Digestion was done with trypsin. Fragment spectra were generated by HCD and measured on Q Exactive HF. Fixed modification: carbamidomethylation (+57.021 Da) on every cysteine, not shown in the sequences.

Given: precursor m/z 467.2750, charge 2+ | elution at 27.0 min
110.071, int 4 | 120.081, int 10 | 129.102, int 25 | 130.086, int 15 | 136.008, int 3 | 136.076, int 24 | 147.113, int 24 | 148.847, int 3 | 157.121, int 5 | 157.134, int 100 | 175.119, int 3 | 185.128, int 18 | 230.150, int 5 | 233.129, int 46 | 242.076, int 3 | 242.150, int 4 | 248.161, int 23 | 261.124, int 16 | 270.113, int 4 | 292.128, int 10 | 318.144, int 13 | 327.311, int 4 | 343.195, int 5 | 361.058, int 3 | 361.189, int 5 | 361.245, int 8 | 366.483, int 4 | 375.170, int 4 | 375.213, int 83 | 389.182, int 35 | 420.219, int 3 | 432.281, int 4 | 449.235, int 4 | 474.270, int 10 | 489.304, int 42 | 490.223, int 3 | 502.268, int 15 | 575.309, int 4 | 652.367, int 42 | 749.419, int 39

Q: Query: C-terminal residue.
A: K (lysine).

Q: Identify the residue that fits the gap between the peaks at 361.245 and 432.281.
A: Spacing 71.036 -> alanine (A), residue mass 71.037.

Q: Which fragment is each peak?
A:
- 129.10: y1-H2O
- 130.09: y1-NH3
- 136.08: imm(Y)
- 147.11: y1
- 157.13: a2
- 185.13: b2
- 230.15: y2-H2O
- 233.13: internal-PY-CO
- 242.15: internal-GAI
- 248.16: y2
- 261.12: internal-PY
- 292.13: internal-YGA
- 318.14: internal-PYG
- 343.20: internal-GAIT
- 361.25: y3
- 375.21: y7²⁺
- 389.18: internal-PYGA
- 432.28: y4
- 474.27: a5
- 489.30: y5
- 502.27: b5
- 652.37: y6
- 749.42: y7

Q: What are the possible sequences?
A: AIPYGAITK
P(correct): 99%

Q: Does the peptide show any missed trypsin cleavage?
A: No.

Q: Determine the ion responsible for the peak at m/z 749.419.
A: The ion y7 gives the peak at m/z 749.419; it corresponds to the last 7 residues (PYGAITK), charge 1+.

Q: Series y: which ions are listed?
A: y1, y2, y3, y4, y5, y6 and y7.

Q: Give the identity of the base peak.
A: m/z 157.134 is due to a2, that is, the first 2 residues (AI), charge 1+, minus CO.